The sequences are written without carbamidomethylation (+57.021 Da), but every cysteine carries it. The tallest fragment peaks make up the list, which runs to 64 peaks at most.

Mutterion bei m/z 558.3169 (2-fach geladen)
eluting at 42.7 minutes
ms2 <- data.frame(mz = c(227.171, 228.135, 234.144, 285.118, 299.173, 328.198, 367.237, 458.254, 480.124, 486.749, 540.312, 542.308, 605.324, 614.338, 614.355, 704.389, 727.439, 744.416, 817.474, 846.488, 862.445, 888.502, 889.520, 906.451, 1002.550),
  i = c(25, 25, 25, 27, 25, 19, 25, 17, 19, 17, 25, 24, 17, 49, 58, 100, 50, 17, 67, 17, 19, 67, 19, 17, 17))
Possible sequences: {"LNALVEELSK": "90%"}
Molecular formula: C49H86N12O17; Theoretical neutral mass: 1114.6234 Da; Bonds covered: 6 of 9; Neutral mass: 1114.619 Da
Fragment annotation:
704.389,y6
817.474,y7
888.502,y8
228.135,b2
234.144,y2
299.173,b3
458.254,y4-H2O
605.324,y5
1002.550,y9

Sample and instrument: The peptides result from digestion with trypsin. Data acquired on Orbitrap Fusion.